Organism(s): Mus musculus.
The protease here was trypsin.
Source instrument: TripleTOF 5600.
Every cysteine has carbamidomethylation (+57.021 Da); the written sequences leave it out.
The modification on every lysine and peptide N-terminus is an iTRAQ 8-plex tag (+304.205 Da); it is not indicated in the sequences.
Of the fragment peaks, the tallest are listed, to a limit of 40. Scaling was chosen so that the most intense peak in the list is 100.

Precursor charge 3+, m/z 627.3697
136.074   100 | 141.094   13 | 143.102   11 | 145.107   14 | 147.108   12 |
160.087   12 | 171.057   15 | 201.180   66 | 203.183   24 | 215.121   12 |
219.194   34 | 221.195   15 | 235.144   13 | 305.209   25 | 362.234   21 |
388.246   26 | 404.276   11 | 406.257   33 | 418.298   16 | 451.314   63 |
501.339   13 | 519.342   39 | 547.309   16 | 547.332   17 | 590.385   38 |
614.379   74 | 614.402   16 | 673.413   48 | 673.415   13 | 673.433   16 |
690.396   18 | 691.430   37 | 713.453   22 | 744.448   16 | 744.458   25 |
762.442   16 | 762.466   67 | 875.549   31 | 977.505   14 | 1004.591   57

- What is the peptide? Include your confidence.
  TIATALEYVYK
P(correct): 99%
Competing matches: n/a

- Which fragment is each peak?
  136.074 is immonium Y, 406.257 is b(1)+, 451.314 is y(1)+, 501.339 is b(2)-H2O+, 519.342 is b(2)+, 590.385 is b(3)+, 614.379 is y(2)+, 673.415 is b(4)-H2O+, 691.430 is b(4)+, 713.453 is y(3)+, 744.458 is b(5)-H2O+, 762.466 is b(5)+, 875.549 is b(6)+, 1004.591 is b(7)+

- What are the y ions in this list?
  y1, y2 and y3.

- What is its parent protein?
  Biogenesis of lysosome-related organelles complex 1 subunit 1 (Bloc1s1, O55102), residues 107 to 117.

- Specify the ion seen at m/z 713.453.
  It is y(3)+ at m/z 713.453: the last 3 residues (VYK), charge 1+.

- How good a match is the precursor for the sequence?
  Calculation gives m/z 627.3712, hence an error of -2.3 ppm.